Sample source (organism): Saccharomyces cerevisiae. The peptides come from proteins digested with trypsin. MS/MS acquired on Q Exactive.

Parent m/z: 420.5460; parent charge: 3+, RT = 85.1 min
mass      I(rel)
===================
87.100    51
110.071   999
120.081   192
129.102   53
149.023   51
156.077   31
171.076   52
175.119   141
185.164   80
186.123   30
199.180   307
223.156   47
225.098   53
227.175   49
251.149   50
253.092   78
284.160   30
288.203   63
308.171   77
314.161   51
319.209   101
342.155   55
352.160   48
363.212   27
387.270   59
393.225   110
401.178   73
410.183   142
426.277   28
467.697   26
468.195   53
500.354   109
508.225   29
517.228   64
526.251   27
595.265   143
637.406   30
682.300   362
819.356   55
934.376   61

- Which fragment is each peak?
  {"Imm-H": 110.071, "y1": 175.119, "a2": 199.180, "internal-HS": 225.098, "b2": 227.175, "internal-DH": 253.092, "internal-VDH": 352.160, "y7-H2O 2+": 401.178, "y7 2+": 410.183, "y8 2+": 467.697, "y9-H2O 2+": 508.225, "y9 2+": 517.228, "y5": 595.265, "y6": 682.300, "y7": 819.356, "y8": 934.376}

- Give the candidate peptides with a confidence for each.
  LIVDHSC(+45.99)ALSR 99%